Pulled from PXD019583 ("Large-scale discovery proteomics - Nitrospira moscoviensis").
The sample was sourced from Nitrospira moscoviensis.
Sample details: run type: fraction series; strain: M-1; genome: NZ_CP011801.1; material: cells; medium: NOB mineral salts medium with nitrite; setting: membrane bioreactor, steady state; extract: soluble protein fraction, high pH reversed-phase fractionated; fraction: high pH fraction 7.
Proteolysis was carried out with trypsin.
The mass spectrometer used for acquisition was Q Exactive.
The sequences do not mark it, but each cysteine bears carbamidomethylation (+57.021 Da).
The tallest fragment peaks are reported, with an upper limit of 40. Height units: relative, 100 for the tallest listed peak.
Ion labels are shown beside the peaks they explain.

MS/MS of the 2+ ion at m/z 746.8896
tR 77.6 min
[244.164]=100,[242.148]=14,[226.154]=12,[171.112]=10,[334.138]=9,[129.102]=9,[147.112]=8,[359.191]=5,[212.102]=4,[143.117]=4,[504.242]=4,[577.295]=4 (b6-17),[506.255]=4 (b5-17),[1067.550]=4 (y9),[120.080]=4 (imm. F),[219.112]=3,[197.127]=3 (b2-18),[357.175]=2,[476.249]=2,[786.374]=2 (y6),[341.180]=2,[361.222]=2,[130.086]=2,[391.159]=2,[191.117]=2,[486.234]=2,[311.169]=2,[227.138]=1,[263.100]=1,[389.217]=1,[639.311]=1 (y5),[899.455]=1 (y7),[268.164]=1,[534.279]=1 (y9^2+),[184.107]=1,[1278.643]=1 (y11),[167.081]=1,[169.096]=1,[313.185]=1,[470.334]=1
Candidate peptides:
#1 LTPNPALFTEFSR, fairly high
Calculated monoisotopic mass: 1491.7722 Da
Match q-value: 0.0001
Source protein: Putative Radical SAM protein (NITMOv2_0038, A0A0K2G7C2)
Measured neutral mass: 1491.765 Da